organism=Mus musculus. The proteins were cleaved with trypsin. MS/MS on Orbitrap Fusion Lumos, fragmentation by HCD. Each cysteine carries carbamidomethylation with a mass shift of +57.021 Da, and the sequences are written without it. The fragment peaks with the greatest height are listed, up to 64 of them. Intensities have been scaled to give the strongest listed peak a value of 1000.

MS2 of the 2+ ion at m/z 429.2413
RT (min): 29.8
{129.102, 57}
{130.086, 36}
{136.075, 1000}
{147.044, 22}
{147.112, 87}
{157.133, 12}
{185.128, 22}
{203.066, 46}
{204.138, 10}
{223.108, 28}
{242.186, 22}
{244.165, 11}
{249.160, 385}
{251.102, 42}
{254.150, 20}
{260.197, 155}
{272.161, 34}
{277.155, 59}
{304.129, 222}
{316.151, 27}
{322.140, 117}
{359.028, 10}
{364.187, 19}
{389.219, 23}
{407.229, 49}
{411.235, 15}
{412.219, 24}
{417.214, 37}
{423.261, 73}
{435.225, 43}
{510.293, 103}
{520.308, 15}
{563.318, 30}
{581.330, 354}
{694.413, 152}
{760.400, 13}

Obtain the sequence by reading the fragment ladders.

The precursor appears at m/z 429.2413 with charge 2+; its neutral mass is 856.468 Da.

From the C-terminus, the y series, with water plus one proton (19.018) as its origin:
y1 147.112: +128.094 = K
y2 260.197: +113.085 = L/I
y3 423.261: +163.064 = Y
y4 510.293: +87.032 = S
y5 581.330: +71.037 = A
y6 694.413: +113.083 = L/I
Step from the last y ion to MH+: 163.06 = Y

b series, read from the N-terminus, starting from a proton (1.007):
b2 277.155: +276.148 = a gap consistent with L/I + Y
b4 435.225: +158.070 = a gap consistent with A + S, or G + T
The whole peptide (MH+ - H2O) lies 404.24 above the last b ion, matching a gap that this step does not resolve

The matched peptide reads YLASYLK and has a calculated mass of 856.469 Da. Note that the steps do not separate L from I.

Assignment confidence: confident, 99%
Peak identities: y1-H2O = 129.102, y1-NH3 = 130.086, immonium Y = 136.075, y1 = 147.112, internal LA-CO = 157.133, internal LA = 185.128, internal SY-CO = 223.108, y2-H2O = 242.186, a2 = 249.160, internal SY = 251.102, internal LAS-H2O = 254.150, y2 = 260.197, internal LAS = 272.161, b2 = 277.155, internal ASY-H2O = 304.129, internal ASY = 322.140, internal SYL = 364.187, a4 = 407.229, b4-H2O = 417.214, y3 = 423.261, b4 = 435.225, y4 = 510.293, y5-H2O = 563.318, y5 = 581.330, y6 = 694.413